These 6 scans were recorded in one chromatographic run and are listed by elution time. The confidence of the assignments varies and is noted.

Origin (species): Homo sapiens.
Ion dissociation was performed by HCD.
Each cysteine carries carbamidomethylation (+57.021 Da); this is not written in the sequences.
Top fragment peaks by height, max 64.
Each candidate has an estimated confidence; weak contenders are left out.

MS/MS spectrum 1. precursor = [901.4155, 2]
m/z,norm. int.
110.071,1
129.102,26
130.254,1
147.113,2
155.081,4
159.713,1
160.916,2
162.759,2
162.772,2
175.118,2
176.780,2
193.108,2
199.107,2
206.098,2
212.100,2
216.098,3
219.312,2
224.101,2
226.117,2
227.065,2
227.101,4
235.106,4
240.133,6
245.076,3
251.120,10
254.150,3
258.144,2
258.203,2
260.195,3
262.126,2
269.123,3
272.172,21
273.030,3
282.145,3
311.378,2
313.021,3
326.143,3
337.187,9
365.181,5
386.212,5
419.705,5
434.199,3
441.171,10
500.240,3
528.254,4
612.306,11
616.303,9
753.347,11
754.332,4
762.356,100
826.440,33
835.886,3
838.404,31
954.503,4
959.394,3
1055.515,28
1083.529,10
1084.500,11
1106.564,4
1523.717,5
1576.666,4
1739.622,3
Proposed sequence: MFPGNGDEQPLTENPR
How sure: 0.99
Competing matches: n/a
Matched intensity: 53%
Protein match: Pro-opiomelanocortin (POMC, P01189)
Taxon: Homo sapiens
Neutral mass: 1800.816 Da
Fragment annotation: 762.36 y14²⁺, 826.44 y7, 272.17 y2, 753.35 y14-H2O²⁺, 441.17 int. PGNGD, 1083.53 y9, 251.12 a2, 616.30 y5, 386.21 y3, 1523.72 y14, 155.08 int. PG, 954.50 y8, 326.14 int. PGNG, 835.89 y15²⁺, 269.12 int. PGN, 245.08 int. DE, 227.07 int. DE-H2O, 226.12 int. QP, 175.12 y1, 212.10 int. NP

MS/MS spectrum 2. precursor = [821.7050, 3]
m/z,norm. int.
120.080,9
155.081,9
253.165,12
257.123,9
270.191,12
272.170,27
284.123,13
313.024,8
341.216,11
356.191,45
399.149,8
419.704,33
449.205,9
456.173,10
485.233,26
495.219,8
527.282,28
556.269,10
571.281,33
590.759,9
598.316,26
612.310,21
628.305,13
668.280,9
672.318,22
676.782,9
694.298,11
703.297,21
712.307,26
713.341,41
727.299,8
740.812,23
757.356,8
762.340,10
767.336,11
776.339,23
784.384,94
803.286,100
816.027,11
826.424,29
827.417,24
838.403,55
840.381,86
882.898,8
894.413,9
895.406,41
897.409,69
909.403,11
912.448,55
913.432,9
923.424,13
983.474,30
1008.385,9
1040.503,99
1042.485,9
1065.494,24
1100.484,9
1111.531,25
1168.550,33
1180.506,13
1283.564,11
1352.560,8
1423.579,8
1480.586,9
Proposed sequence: LREGDGPDGPADDGAGAQADLEHSL
How sure: 0.99
Competing matches: n/a
Matched intensity: 68%
Protein match: Pro-opiomelanocortin (POMC, P01189)
Taxon: Homo sapiens
Neutral mass: 2462.093 Da
Fragment annotation: 1040.50 y10, 784.38 y7, 840.38 b8, 897.41 b9, 912.45 y8, 356.19 y3, 713.34 y6, 895.41 y8-NH3, 571.28 b5, 1168.55 y12, 983.47 y9, 598.32 y5, 712.31 b15²⁺, 485.23 y4, 1111.53 y11, 1065.49 b11, 776.34 b17²⁺, 740.81 b16²⁺, 703.30 b15-H2O²⁺, 1180.51 b12, 284.12 int. PAD, 628.31 b6, 253.17 b2-NH3, 270.19 b2, 816.03 precursor-NH3³⁺, 1283.56 y13, 767.34 b17-H2O²⁺, 909.40 y19-H2O²⁺, 456.17 int. PADDG, 556.27 y11²⁺, 155.08 int. GP, 668.28 b14-NH3²⁺, 257.12 int. GAQ, 676.78 b14²⁺, 449.21 b9²⁺, 590.76 b12²⁺, 1352.56 b14, 495.22 int. DLEH, 399.15 int. PADD

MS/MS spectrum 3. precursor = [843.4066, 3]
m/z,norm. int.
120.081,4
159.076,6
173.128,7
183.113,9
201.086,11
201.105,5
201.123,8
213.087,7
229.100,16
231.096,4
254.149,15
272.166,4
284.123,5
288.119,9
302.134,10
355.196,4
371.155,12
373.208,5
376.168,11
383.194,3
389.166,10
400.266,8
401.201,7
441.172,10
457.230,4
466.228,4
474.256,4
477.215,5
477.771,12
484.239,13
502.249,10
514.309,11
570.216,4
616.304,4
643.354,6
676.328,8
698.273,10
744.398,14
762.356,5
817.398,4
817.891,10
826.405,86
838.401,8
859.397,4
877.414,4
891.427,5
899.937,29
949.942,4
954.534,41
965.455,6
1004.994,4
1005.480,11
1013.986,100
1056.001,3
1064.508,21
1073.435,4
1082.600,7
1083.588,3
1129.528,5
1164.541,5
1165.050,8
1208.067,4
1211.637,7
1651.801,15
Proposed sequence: LSAETPMFPGNGDEQPLTENPRK
How sure: 0.99
Competing matches: n/a
Matched intensity: 88%
Protein match: Pro-opiomelanocortin (POMC, P01189)
Taxon: Homo sapiens
Neutral mass: 2527.198 Da
Fragment annotation: 1013.99 y18²⁺, 826.41 y15²⁺, 954.53 y8, 899.94 y16²⁺, 1064.51 y19²⁺, 229.10 int. PM, 254.15 b3-H2O, 1651.80 y15, 744.40 y6, 484.24 b5-H2O, 477.77 y8²⁺, 514.31 y4, 376.17 int. PMF, 1005.48 y18-NH3²⁺, 201.09 int. AE, 302.13 int. AET, 817.89 y15-NH3²⁺, 502.25 b5, 441.17 int. PGNGD, 389.17 int. SAET, 183.11 b2-H2O, 288.12 int. SAE, 400.27 y3, 1165.05 y21²⁺ 13C, 201.12 b2, 401.20 b4, 1211.64 y10, 173.13 a2, 213.09 int. ET-H2O, 1082.60 y9, 965.46 y17²⁺, 643.35 y5, 159.08 int. SA, 891.43 y16-NH3²⁺, 373.21 a4, 201.11 int. PM-CO, 1164.54 y21²⁺, 284.12 int. AET-H2O, 477.22 int. TPMF, 231.10 int. ET, 474.26 a5, 570.22 int. PGNGDE, 859.40 b8-H2O, 817.40 y15-H2O²⁺, 1208.07 y22²⁺, 877.41 b8, 120.08 imm. F, 1056.00 y19-NH3²⁺, 383.19 b4-H2O

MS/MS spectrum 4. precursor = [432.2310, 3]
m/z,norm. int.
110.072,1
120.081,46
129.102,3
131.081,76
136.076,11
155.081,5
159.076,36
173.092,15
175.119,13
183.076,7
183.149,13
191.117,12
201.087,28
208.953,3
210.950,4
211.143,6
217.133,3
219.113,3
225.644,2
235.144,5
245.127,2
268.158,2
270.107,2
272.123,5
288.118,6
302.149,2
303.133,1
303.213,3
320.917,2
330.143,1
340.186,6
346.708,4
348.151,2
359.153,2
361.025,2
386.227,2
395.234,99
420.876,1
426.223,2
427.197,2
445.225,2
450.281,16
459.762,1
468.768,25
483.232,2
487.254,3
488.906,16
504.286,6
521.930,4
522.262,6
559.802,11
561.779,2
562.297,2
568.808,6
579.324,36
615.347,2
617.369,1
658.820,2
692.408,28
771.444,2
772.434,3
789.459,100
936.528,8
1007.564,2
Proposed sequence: SAEAFPLEFKR
How sure: 0.99
Competing matches: n/a
Matched intensity: 89%
Protein match: Pro-opiomelanocortin (POMC, P01189)
Taxon: Homo sapiens
Neutral mass: 1293.671 Da
Fragment annotation: 789.46 y6, 395.23 y6²⁺, 131.08 a2, 120.08 imm. F, 579.32 y4, 159.08 b2, 692.41 y5, 201.09 int. AE, 468.77 y7²⁺, 450.28 y3, 173.09 int. AE-CO, 175.12 y1, 183.15 int. PL-CO, 191.12 int. AF-CO, 559.80 y9-H2O²⁺, 936.53 y7, 183.08 int. AE-H2O, 211.14 int. PL, 340.19 int. PLE, 568.81 y9²⁺, 288.12 b3, 504.29 y8²⁺, 272.12 int. AEA, 346.71 y5²⁺, 772.43 y6-NH3, 303.21 y2, 219.11 int. AF, 487.25 int. FPLE, 217.13 y3-NH3²⁺, 245.13 int. FP, 615.35 int. PLEFK, 386.23 y6-H2O²⁺, 562.30 y4-NH3, 771.44 y6-H2O, 225.64 y3²⁺, 359.15 b4, 1007.56 y8, 270.11 b3-H2O, 426.22 precursor-H2O³⁺, 459.76 y7-H2O²⁺

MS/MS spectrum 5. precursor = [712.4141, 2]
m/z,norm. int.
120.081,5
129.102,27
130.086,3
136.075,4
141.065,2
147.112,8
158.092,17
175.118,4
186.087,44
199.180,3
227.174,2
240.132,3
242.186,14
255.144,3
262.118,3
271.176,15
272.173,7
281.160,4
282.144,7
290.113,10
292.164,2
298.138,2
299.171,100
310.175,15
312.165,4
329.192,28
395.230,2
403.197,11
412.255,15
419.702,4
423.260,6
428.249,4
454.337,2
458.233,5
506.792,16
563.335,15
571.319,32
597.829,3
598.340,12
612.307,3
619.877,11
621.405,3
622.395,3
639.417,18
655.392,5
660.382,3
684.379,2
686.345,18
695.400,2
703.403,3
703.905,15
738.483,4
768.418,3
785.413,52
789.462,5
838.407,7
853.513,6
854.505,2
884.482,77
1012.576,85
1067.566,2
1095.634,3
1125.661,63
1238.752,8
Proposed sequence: KGILKVVDEHSAK
How sure: 0.60
Competing matches: other (prob. 0.40)
Neutral mass: 1422.814 Da
Fragment annotation: 129.10 y1-H2O, 703.91 precursor-NH3²⁺, 147.11 y1, 130.09 y1-NH3, 703.40 precursor-H2O²⁺

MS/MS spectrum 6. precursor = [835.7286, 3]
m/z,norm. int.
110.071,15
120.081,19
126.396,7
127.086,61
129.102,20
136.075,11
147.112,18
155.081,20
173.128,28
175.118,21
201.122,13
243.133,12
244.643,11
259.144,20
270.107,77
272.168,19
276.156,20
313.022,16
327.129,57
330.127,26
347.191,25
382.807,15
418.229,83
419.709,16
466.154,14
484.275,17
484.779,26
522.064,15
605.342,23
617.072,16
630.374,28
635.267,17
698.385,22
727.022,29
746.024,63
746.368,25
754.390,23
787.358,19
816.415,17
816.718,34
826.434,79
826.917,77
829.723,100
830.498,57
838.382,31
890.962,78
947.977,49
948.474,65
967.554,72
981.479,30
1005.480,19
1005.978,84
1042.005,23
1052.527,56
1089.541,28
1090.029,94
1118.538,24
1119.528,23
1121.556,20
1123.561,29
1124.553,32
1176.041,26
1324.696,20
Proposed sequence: GPDGPADDGAGAQ[+0.9840]ADLEHSLLVAAEK
How sure: 0.99
Competing matches: n/a
Matched intensity: 64%
Protein match: Pro-opiomelanocortin (POMC, P01189)
Taxon: Homo sapiens
Neutral mass: 2504.164 Da
Fragment annotation: 829.72 precursor-H2O³⁺, 1090.03 y22²⁺, 1005.98 y20²⁺, 418.23 y4, 890.96 y18²⁺, 270.11 b3, 826.92 y16²⁺, 967.55 y9, 948.47 y19²⁺, 746.02 y23³⁺, 127.09 a2, 830.50 y8, 327.13 b4, 816.72 y25³⁺, 173.13 int. SL-CO, 630.37 y6, 1176.04 y24²⁺, 347.19 y3, 1118.54 y23²⁺, 754.39 y14-NH3²⁺, 605.34 y11²⁺, 698.39 y13²⁺, 276.16 y2, 1324.70 y12, 155.08 b2, 129.10 y1-H2O, 147.11 y1, 484.28 y9²⁺, 110.07 imm. H, 201.12 int. SL, 243.13 int. LE